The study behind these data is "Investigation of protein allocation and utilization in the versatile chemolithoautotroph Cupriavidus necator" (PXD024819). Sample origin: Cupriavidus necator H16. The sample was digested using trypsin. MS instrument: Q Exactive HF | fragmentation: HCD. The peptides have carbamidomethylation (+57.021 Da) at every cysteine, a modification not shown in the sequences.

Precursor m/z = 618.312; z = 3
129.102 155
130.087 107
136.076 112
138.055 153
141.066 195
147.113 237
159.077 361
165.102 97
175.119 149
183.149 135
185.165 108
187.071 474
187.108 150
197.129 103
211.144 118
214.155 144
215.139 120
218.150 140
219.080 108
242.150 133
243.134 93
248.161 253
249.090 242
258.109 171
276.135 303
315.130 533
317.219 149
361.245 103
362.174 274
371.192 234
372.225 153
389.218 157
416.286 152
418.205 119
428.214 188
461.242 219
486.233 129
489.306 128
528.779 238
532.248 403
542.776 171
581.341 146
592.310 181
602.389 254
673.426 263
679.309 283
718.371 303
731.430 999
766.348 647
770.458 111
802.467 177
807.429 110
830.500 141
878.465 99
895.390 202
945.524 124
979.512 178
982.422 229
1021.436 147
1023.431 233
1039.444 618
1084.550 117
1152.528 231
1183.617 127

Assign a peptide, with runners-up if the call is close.
M[+15.9949]TIVTSGSDDVIEQITK 98%

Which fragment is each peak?
y1 147.113, y2 248.161, y3 361.245, y4 489.306, y6 731.430, y7 830.500, y8 945.524, b2 249.090, b3 362.174, b4 461.242, b10 1023.431, y1-H2O 129.102, y1-NH3 130.087, internal IEQ 371.192
Further peaks fit a co-eluting peptide: GEQIFQIGSESFNNER (3+, m/z 618.96): y1 175.119, b2 187.071, b3 315.130, y3 418.205, b4 428.214, y4 532.248, y6 766.348, y7 895.390, y8 982.422, y9 1039.444, y10 1152.528